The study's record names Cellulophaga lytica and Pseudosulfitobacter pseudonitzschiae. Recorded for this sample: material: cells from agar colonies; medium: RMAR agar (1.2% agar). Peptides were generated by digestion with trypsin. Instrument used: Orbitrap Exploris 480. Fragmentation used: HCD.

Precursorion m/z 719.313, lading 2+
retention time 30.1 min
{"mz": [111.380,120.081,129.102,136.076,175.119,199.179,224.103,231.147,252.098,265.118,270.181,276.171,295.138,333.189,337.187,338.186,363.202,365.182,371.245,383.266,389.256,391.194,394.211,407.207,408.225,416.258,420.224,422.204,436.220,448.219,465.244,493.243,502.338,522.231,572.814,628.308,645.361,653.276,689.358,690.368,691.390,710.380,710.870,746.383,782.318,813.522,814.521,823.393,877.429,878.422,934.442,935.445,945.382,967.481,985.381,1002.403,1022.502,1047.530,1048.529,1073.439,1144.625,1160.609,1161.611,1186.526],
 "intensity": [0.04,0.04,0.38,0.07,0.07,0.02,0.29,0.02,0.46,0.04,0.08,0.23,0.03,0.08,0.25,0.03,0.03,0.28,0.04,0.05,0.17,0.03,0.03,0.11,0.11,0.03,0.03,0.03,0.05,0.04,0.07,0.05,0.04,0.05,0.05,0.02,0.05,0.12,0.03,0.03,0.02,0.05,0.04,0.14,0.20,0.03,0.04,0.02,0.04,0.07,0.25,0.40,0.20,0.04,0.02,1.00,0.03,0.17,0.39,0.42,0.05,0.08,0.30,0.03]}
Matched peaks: y1 +R = 175.119 | y3 +TM = 407.207 | y4 +D = 522.231 | y5 +M = 653.276 | y6 +E = 782.318 | y7 +Y = 945.382 | y8 +G = 1002.403 | y9 +A = 1073.439 | y10 +L = 1186.526 | b3 +N[Ammonia-loss]GP = 252.098 | b4 +L = 365.182 | b5 +A = 436.220 | b6 +G = 493.243 | y8-NH3 = 985.381 | a3 = 224.103 | a4 = 337.187 | a5 = 408.225 | a6 = 465.244 | imm Y = 136.076
First choice: N[Ammonia-loss]GPLAGYEMDTMR (more likely than not)
Precursor neutral mass: 1436.611 Da